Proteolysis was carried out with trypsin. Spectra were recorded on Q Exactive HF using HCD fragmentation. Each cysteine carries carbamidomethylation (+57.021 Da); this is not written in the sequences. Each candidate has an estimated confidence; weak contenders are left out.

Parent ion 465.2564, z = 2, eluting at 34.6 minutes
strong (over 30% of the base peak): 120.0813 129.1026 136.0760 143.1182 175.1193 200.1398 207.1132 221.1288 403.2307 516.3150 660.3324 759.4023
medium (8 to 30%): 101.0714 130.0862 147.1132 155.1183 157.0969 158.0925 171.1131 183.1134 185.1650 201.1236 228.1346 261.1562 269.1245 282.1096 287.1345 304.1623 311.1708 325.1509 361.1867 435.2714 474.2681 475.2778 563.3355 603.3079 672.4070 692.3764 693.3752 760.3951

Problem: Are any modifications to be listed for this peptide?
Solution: The answer is no.

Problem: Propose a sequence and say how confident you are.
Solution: GLVGELGER
Estimated probability: 0.99
Next best: n/a

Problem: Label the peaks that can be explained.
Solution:
* 143.1182 = a2
* 158.0925 = y1-NH3
* 171.1131 = b2
* 175.1193 = y1
* 287.1345 = y2-NH3
* 304.1623 = y2
* 361.1867 = y3
* 474.2681 = y4
* 603.3079 = y5
* 660.3324 = y6
* 759.4023 = y7

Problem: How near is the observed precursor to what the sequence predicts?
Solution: Expected m/z 465.2562; deviation +0.5 ppm.

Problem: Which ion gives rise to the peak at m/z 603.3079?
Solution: What appears at m/z 603.3079 is y5, namely the last 5 residues (ELGER), charge 1+.

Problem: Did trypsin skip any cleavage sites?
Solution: No site was missed.

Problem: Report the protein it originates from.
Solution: Elongation factor G, mitochondrial (PHATRDRAFT_11189, B7FVU7), residues 661 to 669.